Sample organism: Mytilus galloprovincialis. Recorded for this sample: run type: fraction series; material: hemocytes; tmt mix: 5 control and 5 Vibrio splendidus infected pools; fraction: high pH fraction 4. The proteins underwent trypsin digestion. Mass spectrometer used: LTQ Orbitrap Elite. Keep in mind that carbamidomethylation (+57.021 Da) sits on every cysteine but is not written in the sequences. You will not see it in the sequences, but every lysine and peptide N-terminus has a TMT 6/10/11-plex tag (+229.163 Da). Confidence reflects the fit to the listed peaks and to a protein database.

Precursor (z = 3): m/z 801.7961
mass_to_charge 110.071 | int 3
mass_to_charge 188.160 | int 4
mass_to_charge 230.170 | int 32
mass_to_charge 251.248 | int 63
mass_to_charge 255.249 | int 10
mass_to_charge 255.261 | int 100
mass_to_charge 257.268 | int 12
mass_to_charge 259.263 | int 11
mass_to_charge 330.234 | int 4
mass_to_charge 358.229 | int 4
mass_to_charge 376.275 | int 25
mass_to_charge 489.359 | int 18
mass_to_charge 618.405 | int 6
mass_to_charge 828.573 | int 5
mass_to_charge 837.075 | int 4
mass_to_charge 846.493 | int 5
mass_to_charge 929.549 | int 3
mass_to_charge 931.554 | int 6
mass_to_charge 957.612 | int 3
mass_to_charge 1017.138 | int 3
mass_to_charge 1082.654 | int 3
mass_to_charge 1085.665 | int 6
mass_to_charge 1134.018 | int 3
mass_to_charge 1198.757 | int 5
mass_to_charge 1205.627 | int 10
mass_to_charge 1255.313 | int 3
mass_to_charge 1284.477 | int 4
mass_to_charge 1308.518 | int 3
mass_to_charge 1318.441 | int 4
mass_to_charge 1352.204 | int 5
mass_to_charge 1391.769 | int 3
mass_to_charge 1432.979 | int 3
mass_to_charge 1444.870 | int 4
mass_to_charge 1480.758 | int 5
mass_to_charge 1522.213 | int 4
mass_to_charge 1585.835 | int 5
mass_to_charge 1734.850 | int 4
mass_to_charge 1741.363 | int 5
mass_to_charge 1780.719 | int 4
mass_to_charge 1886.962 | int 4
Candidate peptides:
1. QKIEQLTEENNELK [0.99]
Mods: only the fixed ones; Monoisotopic mass: 2402.3625 Da; Precursor error: +1.6 ppm; Cleavages seen: 9 of 13; Protein's organism: Mytilus galloprovincialis; Measured neutral mass: 2402.366 Da
Peak annotations: intact tag 230.170; a1 330.234; b1 358.229; y1 376.275; y2 489.359; y3 618.405; b3 828.573; y5 846.493; b4 957.612; b5 1085.665; b6 1198.757; y8 1205.627